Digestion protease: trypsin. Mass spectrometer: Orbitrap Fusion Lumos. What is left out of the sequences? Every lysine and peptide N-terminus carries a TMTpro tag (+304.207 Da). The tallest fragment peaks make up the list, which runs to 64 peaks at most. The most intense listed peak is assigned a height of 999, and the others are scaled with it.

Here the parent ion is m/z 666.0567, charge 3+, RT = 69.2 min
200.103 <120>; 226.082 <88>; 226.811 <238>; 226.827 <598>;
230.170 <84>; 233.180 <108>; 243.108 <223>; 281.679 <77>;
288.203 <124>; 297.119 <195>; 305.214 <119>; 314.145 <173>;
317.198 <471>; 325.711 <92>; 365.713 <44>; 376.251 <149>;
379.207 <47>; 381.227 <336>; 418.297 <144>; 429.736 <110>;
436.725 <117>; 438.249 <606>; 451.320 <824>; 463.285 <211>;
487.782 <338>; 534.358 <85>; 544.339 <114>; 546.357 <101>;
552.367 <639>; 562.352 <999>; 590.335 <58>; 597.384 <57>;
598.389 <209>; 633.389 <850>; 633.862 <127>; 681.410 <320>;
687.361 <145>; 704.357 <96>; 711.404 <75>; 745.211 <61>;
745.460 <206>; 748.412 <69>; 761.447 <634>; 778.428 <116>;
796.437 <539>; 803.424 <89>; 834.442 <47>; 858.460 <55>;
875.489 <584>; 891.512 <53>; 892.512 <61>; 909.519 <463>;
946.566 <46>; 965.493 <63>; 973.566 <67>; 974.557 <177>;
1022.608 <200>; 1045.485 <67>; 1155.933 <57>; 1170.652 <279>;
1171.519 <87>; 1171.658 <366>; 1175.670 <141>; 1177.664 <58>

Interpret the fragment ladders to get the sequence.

Precursor (3+) at m/z 666.0567: neutral mass 1995.148 Da.

Reading from the C-terminal end, the y series starts at water plus a proton (19.018):
y1 451.320: +432.302 = K(+304.21)
y2 552.367: +101.047 = T
y3 681.410: +129.043 = E
y4 796.437: +115.027 = a mass that would fit D
y5 909.519: +113.082 = L/I
y6 1022.608: +113.089 = L/I
Interval from the last y ion to the full peptide (MH+): 973.55 = a gap (residues unknown)

b series (read from the N-terminus; start 1.007, a proton):
b1 376.251: +375.244 = A with the terminal +304.21
b2 463.285: +87.034 = S
b3 562.352: +99.067 = V
b4 633.389: +71.037 = A
b5 761.447: +128.058 = Q
b6 875.489: +114.042 = N
b7 974.557: +99.068 = V

That gives ASVAQNVLL<gap 115.027>ETK; these steps do not settle the rest. Any L could be I.

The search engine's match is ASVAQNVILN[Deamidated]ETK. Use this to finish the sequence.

The gap of 115.027 is N[Deamidated], calculated 115.027.
Its calculated mass is 1995.150 Da, and the precursor gives 1995.148.

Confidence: firm
Peak annotations: int AQ at 200.103 | int QN at 243.108 | cleaved tag at 305.214 | int AQN at 314.145 | b1 at 376.251 | y1 at 451.320 | b2 at 463.285 | a3 at 534.358 | b3-H2O at 544.339 | y2 at 552.367 | b3 at 562.352 | b4 at 633.389 | y3 at 681.410 | b5 at 761.447 | y4-H2O at 778.428 | y4 at 796.437 | b6-NH3 at 858.460 | b6 at 875.489 | y5-H2O at 891.512 | y5 at 909.519 | a7 at 946.566 | b7 at 974.557 | y6 at 1022.608